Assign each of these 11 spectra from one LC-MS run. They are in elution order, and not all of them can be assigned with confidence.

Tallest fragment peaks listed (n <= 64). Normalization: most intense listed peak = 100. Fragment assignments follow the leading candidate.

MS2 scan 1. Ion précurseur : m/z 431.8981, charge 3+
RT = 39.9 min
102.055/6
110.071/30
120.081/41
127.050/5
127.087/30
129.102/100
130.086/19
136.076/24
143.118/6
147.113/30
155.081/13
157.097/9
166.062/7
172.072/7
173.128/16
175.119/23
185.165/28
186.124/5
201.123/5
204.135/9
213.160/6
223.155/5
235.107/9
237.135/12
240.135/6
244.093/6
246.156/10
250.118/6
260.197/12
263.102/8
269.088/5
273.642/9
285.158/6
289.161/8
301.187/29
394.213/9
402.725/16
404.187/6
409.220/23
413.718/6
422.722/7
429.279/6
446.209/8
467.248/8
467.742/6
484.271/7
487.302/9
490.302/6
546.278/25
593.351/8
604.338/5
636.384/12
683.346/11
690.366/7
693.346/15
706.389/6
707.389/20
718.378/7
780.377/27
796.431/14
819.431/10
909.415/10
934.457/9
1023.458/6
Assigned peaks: y1 147.113, y5 490.302, y6 604.338, y7 718.378, y8 819.431, y9 934.457, y9^2 467.742, b2 213.160, y1-H2O 129.102, y1-NH3 130.086, y5-NH3^2 237.135, a2 185.165, imm. F 120.081
ID: VIFDTNNSAGKK - 0.99
Mass error: +0.0 ppm; Share of listed intensity explained: 33%; Cleavages seen: 7 of 11; Precursor neutral mass: 1292.672 Da; Stretches of unproven order: V1-I2, S8-K11

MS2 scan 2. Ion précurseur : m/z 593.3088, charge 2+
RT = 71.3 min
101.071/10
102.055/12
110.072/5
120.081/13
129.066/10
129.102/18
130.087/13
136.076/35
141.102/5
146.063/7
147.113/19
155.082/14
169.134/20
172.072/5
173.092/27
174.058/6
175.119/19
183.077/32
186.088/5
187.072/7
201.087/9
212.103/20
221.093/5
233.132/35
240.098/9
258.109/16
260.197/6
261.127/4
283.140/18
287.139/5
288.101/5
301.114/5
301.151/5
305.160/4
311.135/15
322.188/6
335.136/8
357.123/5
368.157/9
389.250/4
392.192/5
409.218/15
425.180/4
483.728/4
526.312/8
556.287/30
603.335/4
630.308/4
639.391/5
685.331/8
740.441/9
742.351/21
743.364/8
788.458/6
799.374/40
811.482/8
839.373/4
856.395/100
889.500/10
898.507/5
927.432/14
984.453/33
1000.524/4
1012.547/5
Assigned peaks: y1 175.119, y3 389.250, y4 526.312, y5 639.391, y6 740.441, y7 811.482, y8 898.507, y9 1012.547, b1 174.058, b2 288.101, b3-H2O 357.123, a1 146.063, imm. H 110.072
ID: (ac)-MNSATIHTLR - 0.90
Mass error: +4.9 ppm; Share of listed intensity explained: 11%; Cleavages seen: 8 of 9; Precursor neutral mass: 1184.603 Da; Stretches of unproven order: T8-L9

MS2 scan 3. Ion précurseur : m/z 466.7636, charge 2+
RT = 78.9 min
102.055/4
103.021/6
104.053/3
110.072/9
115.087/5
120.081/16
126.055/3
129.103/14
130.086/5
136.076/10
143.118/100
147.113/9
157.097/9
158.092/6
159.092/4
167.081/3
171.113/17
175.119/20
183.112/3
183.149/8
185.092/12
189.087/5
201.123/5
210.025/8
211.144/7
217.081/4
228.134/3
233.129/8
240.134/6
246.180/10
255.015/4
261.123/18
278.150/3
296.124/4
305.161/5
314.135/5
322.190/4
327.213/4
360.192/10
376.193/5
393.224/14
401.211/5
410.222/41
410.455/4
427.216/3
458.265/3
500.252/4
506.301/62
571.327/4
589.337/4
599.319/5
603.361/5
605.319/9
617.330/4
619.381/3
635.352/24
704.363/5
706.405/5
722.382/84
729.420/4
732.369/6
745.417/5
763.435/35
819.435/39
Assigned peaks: y1 175.119, y2 322.190, y3 393.224, y5 635.352, y6 722.382, y7 819.435, y7^2 410.222, b2 211.144, b4 427.216, y1-NH3 158.092, y2-NH3 305.161, a2 183.149, PS-CO internal 157.097, PS-H2O internal 167.081, PS internal 185.092, SE-CO internal 189.087, SE internal 217.081, PSE-H2O internal 296.124, PSE internal 314.135, imm. E 102.055, imm. F 120.081
ID: IPSELAFR - 0.99
Mass error: -0.1 ppm; Share of listed intensity explained: 42%; Cleavages seen: 7 of 7; Precursor neutral mass: 931.513 Da; Stretches of unproven order: none

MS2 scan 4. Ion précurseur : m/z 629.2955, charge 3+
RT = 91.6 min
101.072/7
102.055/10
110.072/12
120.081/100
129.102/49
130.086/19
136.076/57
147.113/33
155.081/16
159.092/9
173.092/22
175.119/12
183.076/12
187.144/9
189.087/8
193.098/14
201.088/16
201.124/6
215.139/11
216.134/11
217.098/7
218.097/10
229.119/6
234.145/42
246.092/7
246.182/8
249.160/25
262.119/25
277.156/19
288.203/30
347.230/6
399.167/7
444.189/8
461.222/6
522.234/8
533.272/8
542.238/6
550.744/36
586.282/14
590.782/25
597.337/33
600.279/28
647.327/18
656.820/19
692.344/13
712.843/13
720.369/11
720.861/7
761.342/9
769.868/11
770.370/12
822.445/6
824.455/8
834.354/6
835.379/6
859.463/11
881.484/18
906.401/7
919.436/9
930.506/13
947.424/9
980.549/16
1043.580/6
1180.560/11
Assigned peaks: y1 147.113, y2 234.145, y3 347.230, y7 822.445, y9^2 533.272, y10 1180.560, y10^2 590.782, y11^2 647.327, y12^2 712.843, y13^2 769.868, y15^3 586.282, b2 201.088, y1-H2O 129.102, y1-NH3 130.086, y2-H2O 216.134, b2-H2O 183.076, b4-H2O 444.189, a1 102.055, a2 173.092, imm. Q 101.072, imm. F 120.081, y13^2 13C 770.370
ID: EAFNMIDQDRDGFISK - 0.99
Mass error: -1.6 ppm; Share of listed intensity explained: 44%; Cleavages seen: 11 of 15; Precursor neutral mass: 1884.865 Da; Stretches of unproven order: Q8-D9, R10-F13

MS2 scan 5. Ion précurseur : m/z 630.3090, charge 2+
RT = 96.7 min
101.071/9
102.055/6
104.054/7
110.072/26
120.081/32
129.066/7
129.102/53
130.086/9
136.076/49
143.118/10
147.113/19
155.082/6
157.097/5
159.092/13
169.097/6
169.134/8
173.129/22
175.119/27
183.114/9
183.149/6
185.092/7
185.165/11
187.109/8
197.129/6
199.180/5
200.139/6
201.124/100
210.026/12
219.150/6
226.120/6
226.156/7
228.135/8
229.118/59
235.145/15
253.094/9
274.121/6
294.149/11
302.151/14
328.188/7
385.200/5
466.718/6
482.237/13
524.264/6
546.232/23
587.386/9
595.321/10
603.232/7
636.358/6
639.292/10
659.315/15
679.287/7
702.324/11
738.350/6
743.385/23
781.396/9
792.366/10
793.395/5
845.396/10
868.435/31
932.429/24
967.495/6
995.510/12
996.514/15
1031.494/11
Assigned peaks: y1 147.113, y2 294.149, y4 546.232, y5 659.315, y6 845.396, y7 932.429, y7^2 466.718, y8 1031.494, b2 229.118, b3 328.188, y1-H2O 129.102, y1-NH3 130.086, y4-CH4SO 482.237, y5-CH4SO 595.321, y6-CH4SO 781.396, y7-CH4SO 868.435, y8-CH4SO 967.495, a2 201.124, SWIH internal 524.264, imm. M 104.054, imm. H 110.072, imm. W 159.092
ID: DLVSWIHDM(ox)K - 0.99
Mass error: +1.5 ppm; Share of listed intensity explained: 51%; Cleavages seen: 7 of 9; Precursor neutral mass: 1258.603 Da; Stretches of unproven order: D1-L2, H7-D8

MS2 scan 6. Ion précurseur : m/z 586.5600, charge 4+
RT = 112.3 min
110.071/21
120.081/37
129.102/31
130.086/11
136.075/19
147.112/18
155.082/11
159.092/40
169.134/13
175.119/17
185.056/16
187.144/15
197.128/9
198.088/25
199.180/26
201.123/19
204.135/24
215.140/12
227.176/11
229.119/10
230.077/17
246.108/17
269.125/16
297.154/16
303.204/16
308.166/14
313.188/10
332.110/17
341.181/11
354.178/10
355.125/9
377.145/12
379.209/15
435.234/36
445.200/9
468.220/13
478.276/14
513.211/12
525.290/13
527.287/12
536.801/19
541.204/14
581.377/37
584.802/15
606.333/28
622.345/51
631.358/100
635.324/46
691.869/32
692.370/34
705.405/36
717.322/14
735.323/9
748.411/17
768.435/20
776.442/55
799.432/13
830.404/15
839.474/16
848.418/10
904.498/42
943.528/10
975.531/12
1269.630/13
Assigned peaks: y1 147.112, y2 204.135, y3 303.204, y7 768.435, y8 839.474, y10^2 527.287, y11^2 584.802, y12 1269.630, y12^2 635.324, y13^2 691.869, y14^2 748.411, b3 246.108, b7 735.323, b8 848.418, y1-H2O 129.102, y1-NH3 130.086, b4-H2O 341.181, b7-H2O 717.322, b8-H2O 830.404, TDD internal 332.110, FDN internal 377.145, VAHA internal 379.209, imm. H 110.071, imm. F 120.081, y13^2 13C 692.370
ID: SGTIFDNILITDDVAHAEKVGK - 0.99
Mass error: -0.4 ppm; Share of listed intensity explained: 36%; Cleavages seen: 12 of 21; Precursor neutral mass: 2342.211 Da; Stretches of unproven order: S1-T3, I4-N7, D13-V14, H16-K19

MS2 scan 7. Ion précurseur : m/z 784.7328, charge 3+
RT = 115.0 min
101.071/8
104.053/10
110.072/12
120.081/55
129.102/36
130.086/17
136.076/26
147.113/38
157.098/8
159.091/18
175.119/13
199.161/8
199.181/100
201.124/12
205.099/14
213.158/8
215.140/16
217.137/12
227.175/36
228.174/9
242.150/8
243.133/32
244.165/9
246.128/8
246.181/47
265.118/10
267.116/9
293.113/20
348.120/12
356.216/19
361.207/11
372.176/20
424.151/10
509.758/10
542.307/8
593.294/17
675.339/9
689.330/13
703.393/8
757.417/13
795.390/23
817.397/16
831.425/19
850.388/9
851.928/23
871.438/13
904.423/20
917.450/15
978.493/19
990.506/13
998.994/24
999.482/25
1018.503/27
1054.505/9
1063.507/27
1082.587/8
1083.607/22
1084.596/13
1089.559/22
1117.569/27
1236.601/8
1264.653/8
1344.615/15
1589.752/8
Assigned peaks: y1 147.113, y2 246.181, y3 361.207, y5 593.294, y14 1589.752, y14^2 795.390, y15^2 851.928, y16^2 917.450, y17^2 998.994, y18^2 1063.507, b2 227.175, b3 356.216, y1-H2O 129.102, y1-NH3 130.086, y6-NH3 675.339, y18-H2O^2 1054.505, b15-H2O^2 871.438, a2 199.181, IS internal 201.124, LV internal 213.158, IE-CO internal 215.140, IE internal 243.133, EY-CO internal 265.118, EY internal 293.113, TMD internal 348.120, EYM internal 424.151, imm. M 104.053, imm. Y 136.076
ID: IIEYMISEEREGPLVTMDVK - 0.90
Mass error: +0.6 ppm; Share of listed intensity explained: 54%; Cleavages seen: 9 of 19; Precursor neutral mass: 2351.177 Da; Stretches of unproven order: S7-V15, T16-M17

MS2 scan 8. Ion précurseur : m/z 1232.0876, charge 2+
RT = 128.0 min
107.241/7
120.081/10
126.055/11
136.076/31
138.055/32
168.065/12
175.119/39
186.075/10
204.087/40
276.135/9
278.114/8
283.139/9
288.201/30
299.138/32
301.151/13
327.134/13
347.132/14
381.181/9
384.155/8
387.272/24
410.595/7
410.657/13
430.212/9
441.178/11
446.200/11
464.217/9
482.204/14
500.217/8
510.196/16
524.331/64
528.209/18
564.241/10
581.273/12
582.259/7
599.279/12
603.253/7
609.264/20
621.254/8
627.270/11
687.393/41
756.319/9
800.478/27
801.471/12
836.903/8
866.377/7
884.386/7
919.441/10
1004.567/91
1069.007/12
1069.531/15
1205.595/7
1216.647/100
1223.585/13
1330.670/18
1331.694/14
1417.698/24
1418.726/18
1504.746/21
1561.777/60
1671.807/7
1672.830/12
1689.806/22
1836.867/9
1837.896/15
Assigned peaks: y1 175.119, y2 288.201, y3 387.272, y4 524.331, y5 687.393, y6 800.478, y8 1004.567, y10 1216.647, y13 1504.746, y14 1561.777, b2 327.134, b3 384.155, b4 441.178, b5 528.209, b6 627.270, y15-H2O 1671.807, y15-NH3^2 836.903, b5-H2O 510.196, b6-H2O 609.264, b8-H2O 884.386, a2 299.138, a5 500.217, a6 599.279, parent-NH3^2 1223.585, FQ internal 276.135, YGG internal 278.114, GGSV internal 301.151, imm. F 120.081, imm. Y 136.076
ID: YYGGSVFQGSSNPDGFLYHVLR - 0.99
Mass error: -2.0 ppm; Share of listed intensity explained: 62%; Cleavages seen: 15 of 21; Precursor neutral mass: 2462.161 Da; Stretches of unproven order: F7-Q8, S10-N12, P13-D14, G15-F16

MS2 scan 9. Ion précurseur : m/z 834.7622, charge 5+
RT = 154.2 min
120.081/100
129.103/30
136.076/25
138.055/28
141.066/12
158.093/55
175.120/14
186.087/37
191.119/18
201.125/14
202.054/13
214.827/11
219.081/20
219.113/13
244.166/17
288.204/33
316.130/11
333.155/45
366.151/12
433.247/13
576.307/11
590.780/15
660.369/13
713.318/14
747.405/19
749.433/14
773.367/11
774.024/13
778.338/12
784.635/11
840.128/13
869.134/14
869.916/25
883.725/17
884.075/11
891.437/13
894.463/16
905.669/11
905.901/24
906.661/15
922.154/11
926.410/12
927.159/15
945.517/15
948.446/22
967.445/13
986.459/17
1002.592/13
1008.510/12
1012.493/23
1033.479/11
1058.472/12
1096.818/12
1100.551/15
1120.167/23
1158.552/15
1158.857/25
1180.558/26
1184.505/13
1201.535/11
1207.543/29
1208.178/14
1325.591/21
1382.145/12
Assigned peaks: y1 175.120, y2 288.204, y5 660.369, y6 747.405, y7 894.463, y8 1008.510, y10 1180.558, y10^2 590.780, y12^2 713.318, y16^2 948.446, y17^2 1012.493, y19^3 773.367, y22^3 883.725, b2 186.087, b3 333.155, b3-NH3 316.130, a2 158.093, AF-CO internal 191.119, IS internal 201.125, AM(ox) internal 219.081, AF internal 219.113, FAM(ox) internal 366.151, imm. F 120.081, imm. Y 136.076
ID: NAFAM(ox)FDADNTGHISEDYMKDLLENMGDNFSKDEIR - 0.50 / NAFAMFDADNTGHISEDYM(ox)KDLLENMGDNFSKDEIR - 0.35
Precursor neutral mass: 4168.775 Da

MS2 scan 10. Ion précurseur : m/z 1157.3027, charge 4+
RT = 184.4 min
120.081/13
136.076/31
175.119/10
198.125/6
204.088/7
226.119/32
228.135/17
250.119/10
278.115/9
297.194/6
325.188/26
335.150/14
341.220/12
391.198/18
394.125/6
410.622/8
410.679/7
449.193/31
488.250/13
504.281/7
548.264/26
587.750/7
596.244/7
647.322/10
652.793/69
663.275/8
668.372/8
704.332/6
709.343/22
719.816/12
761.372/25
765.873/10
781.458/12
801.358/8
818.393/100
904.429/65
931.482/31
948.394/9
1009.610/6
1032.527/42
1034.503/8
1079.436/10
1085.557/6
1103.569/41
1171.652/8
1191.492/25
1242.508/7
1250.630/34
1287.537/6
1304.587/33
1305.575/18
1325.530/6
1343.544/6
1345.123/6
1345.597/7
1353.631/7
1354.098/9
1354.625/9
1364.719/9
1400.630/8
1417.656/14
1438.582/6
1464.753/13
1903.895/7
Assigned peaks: y1 175.119, y2 335.150, y3 449.193, y4 548.264, y5 647.322, y6 761.372, y7 818.393, y8 931.482, y9 1032.527, y10 1103.569, y11 1250.630, y13 1464.753, y23^2 1353.631, b10 1191.492, b10^2 596.244, b11 1304.587, b11^2 652.793, b12 1417.656, b12^2 709.343, b13^2 765.873, b15^2 904.429, y7-NH3 801.358, y10-H2O 1085.557, y23-NH3^2 1345.123, b11-NH3 1287.537, b12-NH3 1400.630, b16-NH3 1903.895, PQ-CO internal 198.125, PQ internal 226.119, NL internal 228.135, NY-CO internal 250.119, NY internal 278.115, PQV internal 325.188, NLI internal 341.220, INY internal 391.198, YDD internal 394.125, NYLP internal 488.250, IINY internal 504.281, PNKTNL internal 668.372, imm. F 120.081, imm. Y 136.076
ID: (ac)-SYDDNPNKTNLIINYLPQVYTDDEMYTLFATIGNVVNC(cam)R - 0.90
Mass error: +1.9 ppm; Share of listed intensity explained: 82%; Cleavages seen: 18 of 38; Precursor neutral mass: 4625.182 Da; Stretches of unproven order: S1-N10, N14-Y15, P17-Y26, T27-L28

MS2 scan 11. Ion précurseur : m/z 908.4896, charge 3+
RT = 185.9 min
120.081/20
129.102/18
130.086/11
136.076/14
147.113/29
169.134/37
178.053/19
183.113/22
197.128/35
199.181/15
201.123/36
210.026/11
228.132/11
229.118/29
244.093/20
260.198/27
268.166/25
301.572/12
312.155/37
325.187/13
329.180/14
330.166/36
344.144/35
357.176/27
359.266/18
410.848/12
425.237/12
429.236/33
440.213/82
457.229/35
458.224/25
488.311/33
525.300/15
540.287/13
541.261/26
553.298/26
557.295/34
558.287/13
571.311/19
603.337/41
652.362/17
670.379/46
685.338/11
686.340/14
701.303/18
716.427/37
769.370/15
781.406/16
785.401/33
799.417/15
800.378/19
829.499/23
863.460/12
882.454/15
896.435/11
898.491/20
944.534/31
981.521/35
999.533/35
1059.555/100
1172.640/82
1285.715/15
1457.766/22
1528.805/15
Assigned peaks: y1 147.113, y2 260.198, y3 359.266, y4 488.311, y5 603.337, y6 716.427, y7 829.499, y8 944.534, y9 1059.555, y10 1172.640, y11 1285.715, y13 1457.766, y14 1528.805, b2 201.123, b3 330.166, b4 429.236, b5 557.295, b6 670.379, b7 785.401, b8 898.491, b9 999.533, y1-H2O 129.102, y1-NH3 130.086, b2-H2O 183.113, b3-H2O 312.155, b6-H2O 652.362, b9-H2O 981.521, PV-CO internal 169.134, PV internal 197.128, VQ internal 228.132, EV internal 229.118, AGD internal 244.093, PVA internal 268.166, PVAG internal 325.187, IDD internal 344.144, EVQ internal 357.176, PVAGD internal 440.213, DIID internal 457.229, TEVQ internal 458.224, PVAGDI internal 553.298
ID: VTEVQIDITPVAGDIIDDIIDEVIK - 0.99
Mass error: -2.1 ppm; Share of listed intensity explained: 78%; Cleavages seen: 21 of 24; Precursor neutral mass: 2722.447 Da; Stretches of unproven order: V1-T2, P10-V11, G13-D14

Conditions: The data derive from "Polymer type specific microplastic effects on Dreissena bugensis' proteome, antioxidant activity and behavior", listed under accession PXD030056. The sample originates from Dreissena rostriformis bugensis. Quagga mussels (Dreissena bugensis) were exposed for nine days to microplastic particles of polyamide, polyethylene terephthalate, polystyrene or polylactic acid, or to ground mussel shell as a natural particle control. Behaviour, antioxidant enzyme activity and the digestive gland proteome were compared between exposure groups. Experimental condition: material: digestive gland. The peptides come from proteins digested with trypsin. The mass spectrometer used for acquisition was Q Exactive HF-X.